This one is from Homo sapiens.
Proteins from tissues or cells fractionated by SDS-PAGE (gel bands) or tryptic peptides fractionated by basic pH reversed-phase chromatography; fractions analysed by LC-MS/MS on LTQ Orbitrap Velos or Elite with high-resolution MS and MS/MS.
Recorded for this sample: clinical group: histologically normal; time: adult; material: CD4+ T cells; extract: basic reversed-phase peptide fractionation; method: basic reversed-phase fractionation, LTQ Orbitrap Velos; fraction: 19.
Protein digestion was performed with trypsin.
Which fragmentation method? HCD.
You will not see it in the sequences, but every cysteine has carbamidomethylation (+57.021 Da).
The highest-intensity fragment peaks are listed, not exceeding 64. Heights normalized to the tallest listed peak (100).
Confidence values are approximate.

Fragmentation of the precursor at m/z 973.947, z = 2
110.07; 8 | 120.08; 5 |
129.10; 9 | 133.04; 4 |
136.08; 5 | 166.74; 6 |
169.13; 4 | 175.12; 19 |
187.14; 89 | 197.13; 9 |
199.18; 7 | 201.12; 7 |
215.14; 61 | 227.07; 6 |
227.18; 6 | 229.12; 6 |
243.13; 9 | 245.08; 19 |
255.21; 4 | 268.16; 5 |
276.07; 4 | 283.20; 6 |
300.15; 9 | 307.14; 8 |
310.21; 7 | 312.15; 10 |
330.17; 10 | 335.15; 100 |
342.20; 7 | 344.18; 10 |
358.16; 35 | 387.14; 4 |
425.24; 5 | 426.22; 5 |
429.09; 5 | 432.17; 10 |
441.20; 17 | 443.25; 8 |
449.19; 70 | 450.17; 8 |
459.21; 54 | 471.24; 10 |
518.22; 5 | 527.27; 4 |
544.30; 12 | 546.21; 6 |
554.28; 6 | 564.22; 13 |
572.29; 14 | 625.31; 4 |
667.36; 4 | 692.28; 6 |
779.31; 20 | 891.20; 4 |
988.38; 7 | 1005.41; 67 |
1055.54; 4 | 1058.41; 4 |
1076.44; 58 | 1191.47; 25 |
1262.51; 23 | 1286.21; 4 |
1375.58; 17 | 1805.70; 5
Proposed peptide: TLEDILADAPESQN(deam)NCR
Match confidence: leaning, 70%
Lower-ranked matches: TLEDILADAPESQNN(deam)CR (doubtful, 25%)
Positional isomers that this scan does not fully resolve.
Organism: Homo sapiens | Measured neutral mass: 1945.879 Da
Labelled peaks for the first candidate: 175.12 y1 | 335.15 y2 | 449.19 y3 | 564.22 y4 | 692.28 y5 | 779.31 y6 | 1005.41 y8 | 1076.44 y9 | 1191.47 y10 | 1262.51 y11 | 1375.58 y12 | 215.14 b2 | 344.18 b3 | 459.21 b4 | 572.29 b5 | 432.17 y3-17 | 546.21 y4-18 | 988.38 y8-17 | 197.13 b2-18 | 441.20 b4-18 | 554.28 b5-18 | 667.36 b6-18 | 187.14 a2 | 544.30 a5 | 199.18 internal IL-28 | 201.12 internal DI-28 | 227.07 internal ED-18 | 227.18 internal IL | 229.12 internal DI | 243.13 internal LE | 245.08 internal ED | 300.15 internal LAD | 342.20 internal DIL | 358.16 internal LED | 471.24 internal LEDI | 133.04 imm C(cam)